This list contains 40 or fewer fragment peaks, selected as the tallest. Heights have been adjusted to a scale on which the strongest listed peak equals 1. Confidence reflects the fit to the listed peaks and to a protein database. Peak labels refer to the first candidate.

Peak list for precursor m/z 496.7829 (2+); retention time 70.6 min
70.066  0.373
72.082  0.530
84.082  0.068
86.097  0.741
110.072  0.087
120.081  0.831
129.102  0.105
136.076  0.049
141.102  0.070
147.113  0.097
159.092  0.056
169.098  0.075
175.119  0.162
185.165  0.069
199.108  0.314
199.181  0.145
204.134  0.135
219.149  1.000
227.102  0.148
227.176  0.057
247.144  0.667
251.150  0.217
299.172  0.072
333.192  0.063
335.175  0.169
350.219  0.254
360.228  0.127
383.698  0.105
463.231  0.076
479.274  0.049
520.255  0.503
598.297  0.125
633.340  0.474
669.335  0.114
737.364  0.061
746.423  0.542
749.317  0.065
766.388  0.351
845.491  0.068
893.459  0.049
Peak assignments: 72.082 [Imm-V], 84.082 [Imm-K-NH3], 86.097 [Imm-L/I], 120.081 [Imm-F], 129.102 [y1-H2O+], 147.113 [y1+], 199.181 [int IL-CO], 204.134 [y2+], 219.149 [a2+], 227.176 [int IL], 247.144 [b2+], 299.172 [int LGGA], 335.175 [y3+], 360.228 [b3+], 463.231 [y5+], 520.255 [y6+], 633.340 [y7+], 746.423 [y8+], 845.491 [y9+]
Leading candidate: FVILGGAMGK
ID confidence: 99%
Source protein: Large ribosomal subunit protein uL10 (rplJ, A0A3G8M165)
Location: 103-112
Measured neutral mass: 991.551 Da

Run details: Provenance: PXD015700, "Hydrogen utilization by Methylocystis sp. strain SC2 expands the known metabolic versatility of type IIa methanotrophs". The sample is from Methylocystis hydrogenophila. Sample details: strain: SC2; material: cells. Protease: trypsin. Instrument = Q Exactive.